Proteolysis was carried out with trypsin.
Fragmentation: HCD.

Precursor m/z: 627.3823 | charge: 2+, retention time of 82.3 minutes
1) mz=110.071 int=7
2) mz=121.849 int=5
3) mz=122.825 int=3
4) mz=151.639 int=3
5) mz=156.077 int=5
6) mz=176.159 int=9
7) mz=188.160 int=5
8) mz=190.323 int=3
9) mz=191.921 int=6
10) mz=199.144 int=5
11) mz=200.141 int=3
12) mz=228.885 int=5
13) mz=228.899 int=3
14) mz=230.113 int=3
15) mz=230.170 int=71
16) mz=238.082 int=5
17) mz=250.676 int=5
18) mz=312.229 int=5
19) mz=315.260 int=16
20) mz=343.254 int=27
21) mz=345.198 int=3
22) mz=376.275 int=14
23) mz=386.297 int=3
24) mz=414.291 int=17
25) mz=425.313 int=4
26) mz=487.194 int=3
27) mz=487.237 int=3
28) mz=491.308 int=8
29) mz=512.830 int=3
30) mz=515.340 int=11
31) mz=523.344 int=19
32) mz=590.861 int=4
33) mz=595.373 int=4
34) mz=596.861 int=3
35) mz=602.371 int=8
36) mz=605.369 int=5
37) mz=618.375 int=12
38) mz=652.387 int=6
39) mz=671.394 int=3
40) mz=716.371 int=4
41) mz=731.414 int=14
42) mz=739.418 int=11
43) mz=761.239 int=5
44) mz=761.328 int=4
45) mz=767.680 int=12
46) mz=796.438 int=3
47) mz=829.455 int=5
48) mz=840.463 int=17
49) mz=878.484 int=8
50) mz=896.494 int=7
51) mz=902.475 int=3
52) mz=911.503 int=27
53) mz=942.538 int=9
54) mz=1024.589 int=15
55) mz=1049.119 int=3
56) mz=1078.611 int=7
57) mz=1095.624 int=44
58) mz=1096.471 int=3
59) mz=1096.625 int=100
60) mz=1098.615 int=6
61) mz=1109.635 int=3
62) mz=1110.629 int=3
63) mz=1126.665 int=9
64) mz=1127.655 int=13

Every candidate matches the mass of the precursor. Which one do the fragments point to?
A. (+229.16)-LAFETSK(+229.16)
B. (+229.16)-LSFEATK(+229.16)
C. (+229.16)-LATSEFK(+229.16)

Answer: C
Matching b and y ions: 6 for A, 4 for B and 12 for C.

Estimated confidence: 99%
Peak labels: 376.28 y1, 523.34 y2, 652.39 y3, 739.42 y4, 840.46 y5, 911.50 y6, 343.25 b1, 414.29 b2, 515.34 b3, 602.37 b4, 731.41 b5, 878.48 b6, 315.26 a1, 386.30 a2, 618.38 prec-18(2+), 230.17 whole tag